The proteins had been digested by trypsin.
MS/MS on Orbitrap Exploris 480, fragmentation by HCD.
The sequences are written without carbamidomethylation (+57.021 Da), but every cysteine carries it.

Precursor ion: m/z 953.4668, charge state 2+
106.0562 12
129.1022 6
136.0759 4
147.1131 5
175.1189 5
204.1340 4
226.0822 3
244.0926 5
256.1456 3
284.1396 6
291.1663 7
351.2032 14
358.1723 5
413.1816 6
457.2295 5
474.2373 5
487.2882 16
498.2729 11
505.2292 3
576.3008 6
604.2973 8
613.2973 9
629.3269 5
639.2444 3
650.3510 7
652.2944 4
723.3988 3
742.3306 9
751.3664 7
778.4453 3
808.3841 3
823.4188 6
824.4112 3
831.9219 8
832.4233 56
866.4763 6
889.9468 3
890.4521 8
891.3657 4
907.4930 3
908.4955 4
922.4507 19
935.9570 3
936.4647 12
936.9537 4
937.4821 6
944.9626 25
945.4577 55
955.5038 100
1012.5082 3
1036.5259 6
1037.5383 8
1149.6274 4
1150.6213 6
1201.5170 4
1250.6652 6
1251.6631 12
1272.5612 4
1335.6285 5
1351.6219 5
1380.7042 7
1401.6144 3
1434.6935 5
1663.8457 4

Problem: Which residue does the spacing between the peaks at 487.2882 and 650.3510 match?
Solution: A residue mass of 163.0633, that of tyrosine (Y), matches the observed gap of 163.0628.

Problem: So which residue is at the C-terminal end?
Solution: Lysine (K).

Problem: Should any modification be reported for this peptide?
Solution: No, there is none to report.

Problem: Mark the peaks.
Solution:
m/z 147.1131: y1
m/z 291.1663: y3
m/z 487.2882: y5
m/z 650.3510: y6
m/z 778.4453: y7
m/z 907.4930: y8
m/z 1036.5259: y9
m/z 1250.6652: y11
m/z 831.9219: y14 2+
m/z 244.0926: b2
m/z 808.3841: b13 2+
m/z 129.1022: y1-H2O
m/z 226.0822: b2-H2O
m/z 639.2444: b5-NH3
m/z 413.1816: internal-PWE
m/z 136.0759: Imm-Y
m/z 1037.5383: y9 isotope

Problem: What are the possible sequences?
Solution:
* QDPWETIEEKYPVGSK (prob. 0.99)

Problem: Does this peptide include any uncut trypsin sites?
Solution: The number of missed sites is 1: after K10.

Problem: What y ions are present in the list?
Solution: y1, y3, y5, y6, y7, y8, y9, y11 and y14.

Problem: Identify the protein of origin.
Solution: Small ribosomal subunit protein bS1 (BT_4345, Q89ZN2, Bacteroides thetaiotaomicron), residues 373 to 388 (shared; other genes: 7).

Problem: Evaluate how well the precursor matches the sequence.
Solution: Calculated m/z 953.4651 implies an error of +1.8 ppm.